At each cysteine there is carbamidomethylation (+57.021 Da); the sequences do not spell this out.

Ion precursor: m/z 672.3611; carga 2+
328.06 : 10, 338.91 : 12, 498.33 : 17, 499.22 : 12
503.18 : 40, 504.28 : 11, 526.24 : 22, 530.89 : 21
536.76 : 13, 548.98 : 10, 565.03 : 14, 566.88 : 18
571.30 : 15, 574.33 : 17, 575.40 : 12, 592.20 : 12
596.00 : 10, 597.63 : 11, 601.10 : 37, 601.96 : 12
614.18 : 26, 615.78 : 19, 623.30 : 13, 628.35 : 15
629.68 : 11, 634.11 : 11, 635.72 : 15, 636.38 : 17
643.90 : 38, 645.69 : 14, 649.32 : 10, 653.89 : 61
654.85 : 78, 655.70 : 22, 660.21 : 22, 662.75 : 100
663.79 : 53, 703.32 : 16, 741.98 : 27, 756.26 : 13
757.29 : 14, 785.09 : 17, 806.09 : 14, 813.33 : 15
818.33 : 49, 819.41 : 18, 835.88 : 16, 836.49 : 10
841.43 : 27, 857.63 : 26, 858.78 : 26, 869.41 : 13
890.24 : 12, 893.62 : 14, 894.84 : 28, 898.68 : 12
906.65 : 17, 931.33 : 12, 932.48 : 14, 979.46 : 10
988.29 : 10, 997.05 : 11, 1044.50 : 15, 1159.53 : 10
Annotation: 503.18 y5, 574.33 y6 +A, 703.32 y7 +E, 818.33 y8 +D, 931.33 y9 +L, 1044.50 y10 +L, 1159.53 y11 +D, 526.24 b5, 841.43 b8 +DEA, 623.30 b6-H2O, 498.33 a5, 504.28 y5 13C, 819.41 y8 13C
Likeliest peptide: AIDLLDEAGSLAR
Assignment confidence: 99%
Could also be: none found
Modified residues: none
Formula: C57H98N16O21
Cleavages seen: 7 of 12
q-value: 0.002
Species: Ceratopteris richardii
Precursor neutral mass: 1342.708 Da
Residues whose order the peaks leave open: A1-I2, G9-R13

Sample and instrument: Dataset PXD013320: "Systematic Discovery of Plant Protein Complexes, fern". The biological source of the sample is Ceratopteris richardii. Recorded for this sample: run type: fraction series; material: frond extract; extract: native extract, size exclusion chromatography. The digest was prepared with trypsin. Acquisition instrument: Orbitrap Fusion. Fragment masses are of low resolution, good to about 0.5 m/z.